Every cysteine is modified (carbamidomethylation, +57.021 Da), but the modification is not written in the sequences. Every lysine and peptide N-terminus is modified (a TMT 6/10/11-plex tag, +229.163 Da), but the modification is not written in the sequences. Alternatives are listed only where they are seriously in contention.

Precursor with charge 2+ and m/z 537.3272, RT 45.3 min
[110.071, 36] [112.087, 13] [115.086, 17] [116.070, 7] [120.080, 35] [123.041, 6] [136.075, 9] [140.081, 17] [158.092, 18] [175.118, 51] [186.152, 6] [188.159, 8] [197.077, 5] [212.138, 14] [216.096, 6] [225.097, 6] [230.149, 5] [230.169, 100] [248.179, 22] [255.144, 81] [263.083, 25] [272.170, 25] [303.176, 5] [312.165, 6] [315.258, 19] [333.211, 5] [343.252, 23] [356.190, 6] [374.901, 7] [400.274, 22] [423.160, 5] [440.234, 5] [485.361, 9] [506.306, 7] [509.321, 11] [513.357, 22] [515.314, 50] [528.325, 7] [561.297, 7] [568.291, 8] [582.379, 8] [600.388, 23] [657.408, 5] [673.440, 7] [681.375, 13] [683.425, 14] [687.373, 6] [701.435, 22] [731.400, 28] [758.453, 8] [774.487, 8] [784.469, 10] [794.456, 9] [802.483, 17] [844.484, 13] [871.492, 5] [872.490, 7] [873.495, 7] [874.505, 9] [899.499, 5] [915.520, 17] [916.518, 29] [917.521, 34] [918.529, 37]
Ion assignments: imm. R-17 = 112.087, y1-17 = 158.092, y1 = 175.118, cleaved tag = 230.169, y2-17 = 255.144, y2 = 272.170, a1 = 315.258, b1 = 343.252, y3-17 = 356.190, b2 = 400.274, a3 = 485.361, b3 = 513.357, p-18(2+) = 528.325, y5 = 561.297, b4-18 = 582.379, b4 = 600.388, a5 = 673.440, b5-18 = 683.425, b5 = 701.435, y7 = 731.400, a6 = 774.487, b6-18 = 784.469, b6 = 802.483
Sequence: LGLSTTPR, probability 99%
Error: -4.2 ppm | Cleavages seen: 7 of 7 | From protein: Ras and Rab interactor 3 (Rin3, P59729) | Taxon: Mus musculus | Measured neutral mass: 1072.640 Da | Order not shown by the fragments: none

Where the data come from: Species of origin: Mus musculus. Conditions of this sample: material: CD4+ T cell blasts; extract: streptavidin affinity purification; mixed: p110δ-AviTag vs control pull-down, unstimulated vs TCR-stimulated. The protein sample was treated with trypsin for digestion. Instrument: Q Exactive Plus; fragmentation: HCD.